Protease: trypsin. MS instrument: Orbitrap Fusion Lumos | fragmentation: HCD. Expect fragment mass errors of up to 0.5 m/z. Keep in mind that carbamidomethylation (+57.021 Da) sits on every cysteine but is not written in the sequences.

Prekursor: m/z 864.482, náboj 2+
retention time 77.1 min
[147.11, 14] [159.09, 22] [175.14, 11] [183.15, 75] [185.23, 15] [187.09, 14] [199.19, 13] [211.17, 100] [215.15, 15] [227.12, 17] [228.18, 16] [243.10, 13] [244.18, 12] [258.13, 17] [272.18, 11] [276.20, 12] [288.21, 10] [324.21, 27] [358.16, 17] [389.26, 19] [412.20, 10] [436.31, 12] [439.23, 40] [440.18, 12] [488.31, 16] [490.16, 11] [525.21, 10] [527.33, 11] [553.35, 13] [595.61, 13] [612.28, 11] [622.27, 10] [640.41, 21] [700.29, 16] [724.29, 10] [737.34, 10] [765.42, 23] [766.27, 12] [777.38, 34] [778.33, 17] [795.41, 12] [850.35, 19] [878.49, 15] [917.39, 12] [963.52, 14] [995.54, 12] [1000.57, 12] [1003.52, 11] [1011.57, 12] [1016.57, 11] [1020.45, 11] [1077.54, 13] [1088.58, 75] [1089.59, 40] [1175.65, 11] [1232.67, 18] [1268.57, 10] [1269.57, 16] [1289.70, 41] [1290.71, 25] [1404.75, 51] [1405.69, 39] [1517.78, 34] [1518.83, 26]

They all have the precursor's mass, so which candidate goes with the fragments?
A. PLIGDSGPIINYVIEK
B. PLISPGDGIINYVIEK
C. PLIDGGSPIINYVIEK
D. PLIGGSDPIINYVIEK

C
Matched b and y ion counts: 17 for A, 15 for B, 21 for C and 18 for D.

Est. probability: 99%
Labelled peaks: {"147.11": "y_1", "276.20": "y_2", "389.26": "y_3", "488.31": "y_4", "765.42": "y_6", "878.49": "y_7", "1088.58": "y_9", "1175.65": "y_10", "1232.67": "y_11", "1289.70": "y_12", "1404.75": "y_13", "1517.78": "y_14", "211.17": "b_2", "324.21": "b_3", "439.23": "b_4", "553.35": "b_6", "640.41": "b_7", "737.34": "b_8", "850.35": "b_9", "963.52": "b_10", "1077.54": "b_11", "258.13": "y_2-H2O", "622.27": "b_7-H2O", "183.15": "a_2", "525.21": "a_6", "612.28": "a_7", "440.18": "b_4 isotope", "766.27": "y_6 isotope", "1089.59": "y_9 isotope", "1290.71": "y_12 isotope", "1405.69": "y_13 isotope", "1518.83": "y_14 isotope"}